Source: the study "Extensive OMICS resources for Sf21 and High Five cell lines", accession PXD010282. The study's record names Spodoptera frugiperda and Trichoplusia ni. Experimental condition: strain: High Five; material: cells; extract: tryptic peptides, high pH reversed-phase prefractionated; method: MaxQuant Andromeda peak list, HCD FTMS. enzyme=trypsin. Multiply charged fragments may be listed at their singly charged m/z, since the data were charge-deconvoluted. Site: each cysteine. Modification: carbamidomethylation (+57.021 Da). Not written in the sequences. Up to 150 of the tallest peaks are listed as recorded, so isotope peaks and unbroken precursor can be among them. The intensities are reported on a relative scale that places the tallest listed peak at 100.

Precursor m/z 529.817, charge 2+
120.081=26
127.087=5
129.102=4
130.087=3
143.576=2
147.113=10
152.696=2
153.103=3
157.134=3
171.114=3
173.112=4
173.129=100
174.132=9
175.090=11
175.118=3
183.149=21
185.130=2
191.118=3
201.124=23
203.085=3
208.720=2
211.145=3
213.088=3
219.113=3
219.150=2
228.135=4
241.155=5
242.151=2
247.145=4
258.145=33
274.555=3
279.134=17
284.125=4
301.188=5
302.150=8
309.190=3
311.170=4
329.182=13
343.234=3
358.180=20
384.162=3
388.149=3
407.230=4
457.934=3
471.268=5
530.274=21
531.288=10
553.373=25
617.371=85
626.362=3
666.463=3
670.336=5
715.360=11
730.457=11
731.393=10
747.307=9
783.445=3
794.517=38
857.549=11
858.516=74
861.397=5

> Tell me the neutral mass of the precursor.
1057.619 Da, obtained as 2 × (m/z − 1.00728).

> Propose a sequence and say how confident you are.
1. SLGALPIM[+15.9949]IK (prob. 99%)

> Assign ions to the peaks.
147.11 → y1
407.23 → y3
617.37 → y5
309.19 → y5(2+)
730.46 → y6
858.52 → y8
201.12 → b2
258.15 → b3
329.18 → b4
129.10 → y1-H2O
130.09 → y1-NH3
343.23 → y3-CH4SO
553.37 → y5-CH4SO
794.52 → y8-CH4SO
311.17 → b4-H2O
173.13 → a2
301.19 → a4
157.13 → int. AL-CO
171.11 → int. LG
183.15 → int. LP-CO
185.13 → int. AL
211.15 → int. LP
242.15 → int. LGA
358.18 → int. PIM[+15.9949]
174.13 → a2 M+1

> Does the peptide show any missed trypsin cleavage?
None present.

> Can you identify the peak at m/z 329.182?
The ion at m/z 329.182 is b4, corresponding to the first 4 residues (SLGA), charge 1+.

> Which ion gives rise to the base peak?
m/z 173.129 = a2; the first 2 residues (SL), charge 1+, minus CO.